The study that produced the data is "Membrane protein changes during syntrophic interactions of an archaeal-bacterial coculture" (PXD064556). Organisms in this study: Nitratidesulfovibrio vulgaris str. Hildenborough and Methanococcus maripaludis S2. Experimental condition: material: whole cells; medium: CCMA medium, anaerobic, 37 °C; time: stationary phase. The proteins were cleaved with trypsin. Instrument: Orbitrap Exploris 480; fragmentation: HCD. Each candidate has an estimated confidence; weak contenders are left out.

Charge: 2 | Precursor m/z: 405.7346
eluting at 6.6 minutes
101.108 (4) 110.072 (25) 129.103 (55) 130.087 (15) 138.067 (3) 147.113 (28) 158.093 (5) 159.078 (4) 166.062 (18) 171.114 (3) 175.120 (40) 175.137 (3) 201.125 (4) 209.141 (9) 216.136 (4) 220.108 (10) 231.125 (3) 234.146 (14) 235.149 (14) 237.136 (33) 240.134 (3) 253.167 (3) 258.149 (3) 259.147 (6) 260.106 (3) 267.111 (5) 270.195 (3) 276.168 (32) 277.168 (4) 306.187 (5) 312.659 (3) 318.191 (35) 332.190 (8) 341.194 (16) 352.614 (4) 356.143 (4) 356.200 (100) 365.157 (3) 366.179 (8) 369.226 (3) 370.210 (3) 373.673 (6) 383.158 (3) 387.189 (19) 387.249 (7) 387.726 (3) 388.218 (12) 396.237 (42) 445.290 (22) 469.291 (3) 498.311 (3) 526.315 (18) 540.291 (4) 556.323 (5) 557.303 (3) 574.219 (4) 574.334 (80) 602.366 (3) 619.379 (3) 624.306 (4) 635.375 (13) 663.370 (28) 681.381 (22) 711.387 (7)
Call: VHEAAKR (probable)
Mods: none | Precursor mass error: +4.8 ppm | Matched intensity: 39% | Bonds covered: 4 of 6 | Taxon: Nitratidesulfovibrio vulgaris | Observed mass: 809.455 Da
Ions assigned: y6^2 356.200, y5 574.334, y1 175.120, b2 237.136, imm(H) 110.072, y4 445.290, a2 209.141, b3 366.179, y6 711.387, y1-NH3 158.093, y5-H2O 556.323, imm(K) 101.108, y5-NH3 557.303